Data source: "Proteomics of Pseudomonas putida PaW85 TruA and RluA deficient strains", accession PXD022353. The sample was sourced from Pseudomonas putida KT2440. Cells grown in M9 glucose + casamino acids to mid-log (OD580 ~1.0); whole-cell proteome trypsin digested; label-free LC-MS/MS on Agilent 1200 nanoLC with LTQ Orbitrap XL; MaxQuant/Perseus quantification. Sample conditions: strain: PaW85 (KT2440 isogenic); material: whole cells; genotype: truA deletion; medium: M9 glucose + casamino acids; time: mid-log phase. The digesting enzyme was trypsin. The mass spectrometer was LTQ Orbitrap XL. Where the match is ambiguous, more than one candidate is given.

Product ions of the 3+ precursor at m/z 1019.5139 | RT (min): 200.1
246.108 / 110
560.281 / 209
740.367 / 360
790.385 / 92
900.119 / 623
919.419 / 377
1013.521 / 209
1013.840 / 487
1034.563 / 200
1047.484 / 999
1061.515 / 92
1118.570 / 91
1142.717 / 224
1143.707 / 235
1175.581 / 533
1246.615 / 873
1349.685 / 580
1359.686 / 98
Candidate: SGTLPTHQIVGMGEAFAIAKQEMVAENAR (0.85); else SGTLPTHQIVGMGEAFAIAKQEMAAENVR (0.05)
More than one peptide fits the precursor and some of the fragments.
Modifications: none; Monoisotopic mass: 3055.5219 Da; Mass error: -0.7 ppm; Intensity explained: 82%; Cleavages seen: 12 of 28; Protein match: Cysteine desulfurase IscS (iscS, Q88PK8); Residues: 241-269; Taxon: Pseudomonas putida; Observed mass: 3055.520 Da; Order not shown by the fragments: S1-T3, P5-I9, G11-A15, F16-A17, M23-V24, A25-R29
Fragment assignments, taking the likeliest candidate: 246.108: b3, 560.281: y5, 740.367: b15++, 790.385: y7, 919.419: y8, 1013.521: p-H2O+++, 1013.840: p-NH3+++, 1034.563: b10, 1047.484: y9, 1061.515: y20++, 1175.581: y10, 1246.615: y11, 1349.685: y25++, 1359.686: y12